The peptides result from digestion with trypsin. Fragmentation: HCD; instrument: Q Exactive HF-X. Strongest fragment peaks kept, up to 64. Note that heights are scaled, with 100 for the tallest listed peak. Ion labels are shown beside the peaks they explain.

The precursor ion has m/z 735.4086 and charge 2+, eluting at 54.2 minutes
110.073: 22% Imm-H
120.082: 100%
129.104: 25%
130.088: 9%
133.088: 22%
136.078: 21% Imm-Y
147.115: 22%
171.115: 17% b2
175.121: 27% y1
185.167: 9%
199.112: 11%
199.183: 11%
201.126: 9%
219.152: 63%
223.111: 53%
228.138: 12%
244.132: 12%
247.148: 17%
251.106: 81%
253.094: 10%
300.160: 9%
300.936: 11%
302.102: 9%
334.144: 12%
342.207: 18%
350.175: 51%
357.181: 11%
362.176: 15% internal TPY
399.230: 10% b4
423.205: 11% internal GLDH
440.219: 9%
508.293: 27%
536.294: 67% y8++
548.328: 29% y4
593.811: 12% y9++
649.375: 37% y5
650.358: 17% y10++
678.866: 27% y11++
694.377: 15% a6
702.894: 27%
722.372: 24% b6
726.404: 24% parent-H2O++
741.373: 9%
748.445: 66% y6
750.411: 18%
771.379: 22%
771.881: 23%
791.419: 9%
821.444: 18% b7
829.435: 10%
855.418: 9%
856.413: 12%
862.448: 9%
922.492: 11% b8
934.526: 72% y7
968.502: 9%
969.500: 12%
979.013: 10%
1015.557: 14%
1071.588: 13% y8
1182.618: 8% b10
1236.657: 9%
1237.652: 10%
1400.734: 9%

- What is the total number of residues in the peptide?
  The peptide is 12 residues long.

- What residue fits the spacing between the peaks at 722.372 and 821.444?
  The interval measures 99.072 and matches valine (V), residue mass 99.068.

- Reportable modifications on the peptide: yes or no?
  None to report.

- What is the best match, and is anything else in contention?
  IGLDHWVTPYLR (confident)

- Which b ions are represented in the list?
  b2, b4, b6, b7, b8 and b10.

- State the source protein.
  DoxX family protein (KII88_07885, A0AB35G0H4, Leuconostoc gelidum), residues 147 to 158; number of other genes with the same peptide: 1.